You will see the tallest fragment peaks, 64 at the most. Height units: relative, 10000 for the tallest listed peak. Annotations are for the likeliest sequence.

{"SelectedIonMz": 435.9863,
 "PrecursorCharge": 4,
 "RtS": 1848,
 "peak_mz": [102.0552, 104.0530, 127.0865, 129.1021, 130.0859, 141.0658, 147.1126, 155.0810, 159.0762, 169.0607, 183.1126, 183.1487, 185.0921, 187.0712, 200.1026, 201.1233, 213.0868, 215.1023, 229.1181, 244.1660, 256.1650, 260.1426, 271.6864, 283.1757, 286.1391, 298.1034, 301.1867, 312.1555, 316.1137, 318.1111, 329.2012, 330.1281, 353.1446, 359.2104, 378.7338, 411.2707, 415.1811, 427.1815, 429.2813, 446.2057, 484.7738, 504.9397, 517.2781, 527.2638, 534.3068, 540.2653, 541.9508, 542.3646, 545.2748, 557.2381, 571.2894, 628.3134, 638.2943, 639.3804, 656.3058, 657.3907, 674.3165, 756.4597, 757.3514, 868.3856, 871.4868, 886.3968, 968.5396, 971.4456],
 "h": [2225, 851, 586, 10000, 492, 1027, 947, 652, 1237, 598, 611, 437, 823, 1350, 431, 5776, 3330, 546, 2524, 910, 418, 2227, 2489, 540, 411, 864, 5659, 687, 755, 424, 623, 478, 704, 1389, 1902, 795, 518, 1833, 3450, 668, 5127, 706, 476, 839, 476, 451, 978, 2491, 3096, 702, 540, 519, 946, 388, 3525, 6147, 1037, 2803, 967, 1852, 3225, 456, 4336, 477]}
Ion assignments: 102.06 [immonium E]; 104.05 [immonium M]; 127.09 [int(GP-CO)]; 129.10 [y1-H2O]; 130.09 [y1-NH3]; 147.11 [y1]; 155.08 [int(GP)]; 159.08 [int(EG-CO)]; 169.06 [int(EG-H2O)]; 185.09 [int(PD-CO)]; 187.07 [int(EG)]; 201.12 [a2]; 213.09 [int(PD)]; 215.10 [int(DV)]; 229.12 [b2]; 244.17 [y2]; 260.14 [int(MK)]; 271.69 [y5++]; 283.18 [y3-H2O]; 286.14 [b3]; 298.10 [int(EGE-H2O)]; 301.19 [y3]; 312.16 [int(VPD)]; 316.11 [int(EGE)]; 318.11 [int(GEM)]; 329.20 [y6++]; 330.13 [int(DVD)]; 359.21 [int(MKV)]; 378.73 [y7++]; 411.27 [y4-H2O]; 415.18 [b4]; 427.18 [int(PDVD)]; 429.28 [y4]; 446.21 [int(GEMK)]; 484.77 [y9++]; 504.94 [y14+++]; 534.31 [y10++]; 540.27 [int(PDVDI)]; 542.36 [y5]; 639.38 [y6-H2O]; 656.31 [b6-H2O]; 657.39 [y6]; 674.32 [b6]; 756.46 [y7]; 871.49 [y8]; 968.54 [y9]
Best candidate: VEGEMKVPDVDIKGPK (confidence 0.99)
Mods: none
Precursor error: +1.9 ppm
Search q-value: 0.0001
Source protein: Neuroblast differentiation-associated protein AHNAK (AHNAK, Q09666)
Stretches of unproven order: V1-E2, M5-K6

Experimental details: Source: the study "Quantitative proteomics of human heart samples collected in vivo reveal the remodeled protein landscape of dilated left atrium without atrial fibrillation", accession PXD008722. The sample comes from Homo sapiens. Sample conditions: material: right atrium biopsy; clinical group: mitral valve regurgitation; fraction: 7. Digestion was done with trypsin. Note that the data were acquired on Q Exactive with HCD fragmentation.